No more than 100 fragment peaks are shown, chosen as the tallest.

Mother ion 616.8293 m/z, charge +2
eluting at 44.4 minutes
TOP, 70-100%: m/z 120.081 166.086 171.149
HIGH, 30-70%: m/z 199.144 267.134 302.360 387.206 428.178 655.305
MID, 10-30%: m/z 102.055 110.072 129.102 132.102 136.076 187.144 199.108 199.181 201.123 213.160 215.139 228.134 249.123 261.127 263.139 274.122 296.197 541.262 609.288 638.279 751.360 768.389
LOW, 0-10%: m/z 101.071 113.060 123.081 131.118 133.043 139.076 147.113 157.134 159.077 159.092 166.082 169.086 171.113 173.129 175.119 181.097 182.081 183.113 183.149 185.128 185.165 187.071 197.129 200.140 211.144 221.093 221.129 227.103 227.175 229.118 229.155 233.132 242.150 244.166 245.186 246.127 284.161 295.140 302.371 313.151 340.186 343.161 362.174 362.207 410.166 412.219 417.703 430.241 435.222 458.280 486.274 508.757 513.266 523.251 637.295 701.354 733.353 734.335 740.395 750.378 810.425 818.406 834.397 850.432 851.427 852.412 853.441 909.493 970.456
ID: VVPTNDLNLTF
P(correct): 98%
Molecular formula: C56H89N13O18
Calculated mass: 1231.6449 Da
Explained intensity: 44%
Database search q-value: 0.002
Termini: one end was not made by the enzyme
Residues the ladder does not order: T4-N8
Identified fragments: 166.086 y1 +F; 267.134 y2 +T; 199.144 b2 +VV; 296.197 b3 +P; 853.441 b8; 249.123 y2-H2O; 362.207 y3-H2O; 818.406 y7-H2O; 609.288 b6-NH3; 171.149 a2; 295.140 internal PTN-H2O; 313.151 internal PTN; 343.161 internal NDL; 412.219 internal VPTN; 428.178 internal PTND; 541.262 internal PTNDL; 655.305 internal PTNDLN; 120.081 imm(F)

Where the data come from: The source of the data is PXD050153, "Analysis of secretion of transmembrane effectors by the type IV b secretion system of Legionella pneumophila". Species of origin: Legionella pneumophila. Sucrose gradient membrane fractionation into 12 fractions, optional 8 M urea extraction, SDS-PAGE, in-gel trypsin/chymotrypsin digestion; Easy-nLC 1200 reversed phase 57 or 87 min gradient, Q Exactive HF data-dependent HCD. Proteolytic enzyme: trypsin. The technique used to fragment the peptides was HCD.